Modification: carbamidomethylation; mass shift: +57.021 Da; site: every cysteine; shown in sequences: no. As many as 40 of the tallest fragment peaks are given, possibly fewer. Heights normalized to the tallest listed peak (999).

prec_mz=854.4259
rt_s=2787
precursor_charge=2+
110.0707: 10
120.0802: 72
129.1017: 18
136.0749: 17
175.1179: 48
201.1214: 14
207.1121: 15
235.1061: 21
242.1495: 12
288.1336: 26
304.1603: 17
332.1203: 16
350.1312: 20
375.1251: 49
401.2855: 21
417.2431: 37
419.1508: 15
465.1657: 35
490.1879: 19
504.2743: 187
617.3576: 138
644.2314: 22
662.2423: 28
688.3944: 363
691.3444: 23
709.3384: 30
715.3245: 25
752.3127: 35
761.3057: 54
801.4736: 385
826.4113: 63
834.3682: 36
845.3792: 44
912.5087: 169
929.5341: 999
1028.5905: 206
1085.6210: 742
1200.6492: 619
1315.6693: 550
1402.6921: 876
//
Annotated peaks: 175.12 y1, 304.16 y2, 417.24 y3, 504.27 y4, 617.36 y5, 688.39 y6, 801.47 y7, 929.53 y8, 1028.59 y9, 1085.62 y10, 1200.65 y11, 1315.67 y12, 1402.69 y13, 912.51 y8-NH3, 288.13 b3-H2O, 490.19 b5-H2O, 662.24 b7-H2O, 761.31 b8-H2O, 201.12 internal LS, 207.11 internal SF-CO, 235.11 internal SF, 242.15 internal QL, 332.12 internal FSD-H2O, 350.13 internal FSD, 120.08 imm. F
Sequence: ASFSDDGVQLALSLER
Estimated probability: 99%
PTMs: none
Explained intensity: 93%
Bond coverage: 13 of 15
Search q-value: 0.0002
Protein: CSN8/PSMD8/EIF3K domain-containing protein (PPAR00522_LOCUS17846, A0A6U0XYY1)
Location: 135-150
Order not shown by the fragments: A1-F3

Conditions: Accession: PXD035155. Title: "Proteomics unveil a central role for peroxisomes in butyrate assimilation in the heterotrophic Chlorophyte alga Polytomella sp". Source organism: Polytomella sp. SAG 198.80. The sample: strain: SAG 198.80; material: cells; medium: HAP medium with acetate (1 gC/L); time: exponential growth phase. Enzyme: trypsin. Source instrument: Q Exactive HF.